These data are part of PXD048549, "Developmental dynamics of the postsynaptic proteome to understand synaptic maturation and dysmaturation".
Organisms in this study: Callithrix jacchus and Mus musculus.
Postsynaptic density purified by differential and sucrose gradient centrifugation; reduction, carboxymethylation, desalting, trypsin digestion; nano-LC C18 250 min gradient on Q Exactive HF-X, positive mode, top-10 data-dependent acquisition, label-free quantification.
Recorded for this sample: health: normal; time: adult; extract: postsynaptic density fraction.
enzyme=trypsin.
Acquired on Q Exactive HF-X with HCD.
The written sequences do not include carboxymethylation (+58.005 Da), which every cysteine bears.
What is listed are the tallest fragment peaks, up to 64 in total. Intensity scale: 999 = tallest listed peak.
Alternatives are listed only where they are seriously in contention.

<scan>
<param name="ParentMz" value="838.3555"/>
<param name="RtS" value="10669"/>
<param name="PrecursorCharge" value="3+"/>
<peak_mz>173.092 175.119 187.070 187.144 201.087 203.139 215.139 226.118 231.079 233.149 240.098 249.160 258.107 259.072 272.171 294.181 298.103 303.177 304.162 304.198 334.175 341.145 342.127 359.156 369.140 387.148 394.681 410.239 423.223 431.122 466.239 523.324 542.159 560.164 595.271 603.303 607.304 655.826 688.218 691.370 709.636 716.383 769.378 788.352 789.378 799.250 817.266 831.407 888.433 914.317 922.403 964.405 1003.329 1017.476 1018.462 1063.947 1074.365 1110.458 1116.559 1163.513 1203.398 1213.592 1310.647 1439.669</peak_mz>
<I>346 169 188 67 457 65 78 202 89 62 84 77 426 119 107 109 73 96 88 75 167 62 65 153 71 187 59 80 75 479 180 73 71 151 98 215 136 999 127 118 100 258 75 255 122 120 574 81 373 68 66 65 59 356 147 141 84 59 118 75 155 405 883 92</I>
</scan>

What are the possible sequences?
AEGEPCGDEGAEPPVEGDIHYQR [99%]

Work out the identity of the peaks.
655.826 y11²⁺
1310.647 y11
817.266 b8
431.122 internal-PCGD
201.087 b2
258.107 b3
1213.592 y10
888.433 y7
1017.476 y8
173.092 a2
716.383 y5
603.303 y4
187.070 internal-EG
387.148 b4
466.239 y3
175.119 y1
1203.398 b12
359.156 a4
560.164 internal-PCGDE
1063.947 y19²⁺
607.304 y10²⁺
799.250 b8-H2O
259.072 internal-PC
294.181 internal-PPV
595.271 internal-PPVEGD
303.177 y2
231.079 internal-PC-CO
1074.365 b11
240.098 b3-H2O
831.407 y6
423.223 internal-EPPV
369.140 b4-H2O
1003.329 b10

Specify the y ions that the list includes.
y1, y2, y3, y4, y5, y6, y7, y8, y10, y11 and y19.

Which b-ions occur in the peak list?
b2, b3, b4, b8, b10, b11 and b12.

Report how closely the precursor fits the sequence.
With a calculated m/z of 838.3556, the error comes to -0.1 ppm.